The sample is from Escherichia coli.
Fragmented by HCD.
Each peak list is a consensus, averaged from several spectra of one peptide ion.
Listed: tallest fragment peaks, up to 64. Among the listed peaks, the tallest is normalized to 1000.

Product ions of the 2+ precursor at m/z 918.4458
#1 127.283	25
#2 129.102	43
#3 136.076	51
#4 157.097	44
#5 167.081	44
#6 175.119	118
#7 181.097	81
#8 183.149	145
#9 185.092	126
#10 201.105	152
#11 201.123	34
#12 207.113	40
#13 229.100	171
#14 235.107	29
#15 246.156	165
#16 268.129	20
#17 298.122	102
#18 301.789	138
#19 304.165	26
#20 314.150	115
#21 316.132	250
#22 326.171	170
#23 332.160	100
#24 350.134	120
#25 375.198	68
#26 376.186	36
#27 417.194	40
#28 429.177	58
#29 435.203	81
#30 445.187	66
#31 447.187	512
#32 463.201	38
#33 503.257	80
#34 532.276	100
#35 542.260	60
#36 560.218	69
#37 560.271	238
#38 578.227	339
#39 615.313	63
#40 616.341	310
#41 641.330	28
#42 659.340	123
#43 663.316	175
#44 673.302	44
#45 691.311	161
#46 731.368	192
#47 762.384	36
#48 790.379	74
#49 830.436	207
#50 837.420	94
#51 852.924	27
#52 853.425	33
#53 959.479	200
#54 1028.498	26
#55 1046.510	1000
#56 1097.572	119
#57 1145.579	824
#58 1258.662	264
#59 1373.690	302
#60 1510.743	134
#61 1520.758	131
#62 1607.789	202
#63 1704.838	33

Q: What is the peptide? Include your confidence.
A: MPSFDIVSEVDLQEAR 0.99

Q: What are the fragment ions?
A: y1 (175.119), y2 (246.156), y3 (375.198), y4 (503.257), y5 (616.341), y6 (731.368), y7 (830.436), y8 (959.479), y9 (1046.510), y10 (1145.579), y11 (1258.662), y12 (1373.690), y13 (1520.758), y14 (1607.789), y15 (1704.838), y15^2 (852.924), b2 (229.100), b3 (316.132), b4 (463.201), b5 (578.227), b6 (691.311), b7 (790.379), y9-H2O (1028.498), b3-H2O (298.122), b4-H2O (445.187), b5-H2O (560.218), b6-H2O (673.302), a2 (201.105), a4 (435.203), a6 (663.316), a7 (762.384), PS-CO internal (157.097), PS-H2O internal (167.081), PS internal (185.092), SF-CO internal (207.113), SF internal (235.107), PSF-H2O internal (314.150), PSF internal (332.160), SFD internal (350.134), FDI internal (376.186), PSFD internal (447.187), PSFDI internal (560.271), PSFDIV internal (659.340), y15^2 M+1 (853.425)

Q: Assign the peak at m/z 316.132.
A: The peak at m/z 316.132 belongs to b3, i.e. the first 3 residues (MPS), charge 1+.

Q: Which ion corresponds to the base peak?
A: The ion at m/z 1046.510 is y9, corresponding to the last 9 residues (SEVDLQEAR), charge 1+.

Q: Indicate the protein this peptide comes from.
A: Nucleotide-binding protein YajQ (yajQ, P0A8E7), residues 1 to 16.

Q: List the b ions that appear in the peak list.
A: b2, b3, b4, b5, b6 and b7.